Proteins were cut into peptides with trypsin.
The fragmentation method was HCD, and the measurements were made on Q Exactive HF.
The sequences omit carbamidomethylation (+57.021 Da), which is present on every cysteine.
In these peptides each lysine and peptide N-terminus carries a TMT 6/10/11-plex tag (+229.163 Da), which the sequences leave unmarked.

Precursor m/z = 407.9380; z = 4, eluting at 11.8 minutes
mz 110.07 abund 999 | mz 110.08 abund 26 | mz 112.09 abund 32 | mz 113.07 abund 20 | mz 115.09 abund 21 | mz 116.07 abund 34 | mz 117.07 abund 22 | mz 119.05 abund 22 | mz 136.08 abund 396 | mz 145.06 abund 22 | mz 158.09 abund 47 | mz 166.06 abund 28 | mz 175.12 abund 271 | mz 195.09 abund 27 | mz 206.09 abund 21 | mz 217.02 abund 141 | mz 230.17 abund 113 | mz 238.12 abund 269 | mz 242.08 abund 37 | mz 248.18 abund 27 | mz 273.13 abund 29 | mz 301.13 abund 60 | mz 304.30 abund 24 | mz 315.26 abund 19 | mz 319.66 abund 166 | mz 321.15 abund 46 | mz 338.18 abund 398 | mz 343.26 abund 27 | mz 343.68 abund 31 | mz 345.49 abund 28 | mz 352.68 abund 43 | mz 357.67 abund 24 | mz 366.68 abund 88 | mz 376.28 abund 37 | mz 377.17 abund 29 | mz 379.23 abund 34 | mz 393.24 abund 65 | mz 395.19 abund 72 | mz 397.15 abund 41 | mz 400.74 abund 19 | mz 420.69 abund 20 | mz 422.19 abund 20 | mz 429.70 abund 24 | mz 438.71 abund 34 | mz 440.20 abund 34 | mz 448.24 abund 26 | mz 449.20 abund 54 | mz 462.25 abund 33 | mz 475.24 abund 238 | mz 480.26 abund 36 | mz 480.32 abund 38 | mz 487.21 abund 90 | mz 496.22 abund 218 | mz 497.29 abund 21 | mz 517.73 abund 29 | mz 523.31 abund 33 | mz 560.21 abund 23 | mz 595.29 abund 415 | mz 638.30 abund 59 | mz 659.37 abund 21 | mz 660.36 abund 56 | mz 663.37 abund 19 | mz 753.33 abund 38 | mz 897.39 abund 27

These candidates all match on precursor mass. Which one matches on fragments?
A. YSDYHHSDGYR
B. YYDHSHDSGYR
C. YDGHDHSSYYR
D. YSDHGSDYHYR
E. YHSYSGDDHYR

The peptide is YSDHGSDYHYR (D).

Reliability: near certain
Explained peaks: 110.07 = immonium H | 595.29 = b3 | 338.18 = y2 | 136.08 = immonium Y | 175.12 = y1 | 238.12 = y3 2+ | 475.24 = y3 | 496.22 = b7 2+ | 319.66 = y4 2+ | 230.17 = tag ion | 487.21 = b7-H2O 2+ | 366.68 = b4 2+ | 395.19 = b5 2+ | 393.24 = b1 | 301.13 = internal YH | 638.30 = y4 | 449.20 = y7 2+ | 158.09 = y1-NH3 | 321.15 = y2-NH3 | 397.15 = internal SDHG | 753.33 = y5 | 438.71 = b6 2+ | 462.25 = b2-H2O | 112.09 = immonium R-NH3 | 377.17 = y5 2+ | 273.13 = internal YH-CO | 517.73 = y8 2+ | 345.49 = y8 3+ | 897.39 = y7 | 195.09 = internal HG | 357.67 = b4-H2O 2+ | 429.70 = b6-H2O 2+ | 117.07 = internal GS-CO | 145.06 = internal GS | 420.69 = y6 2+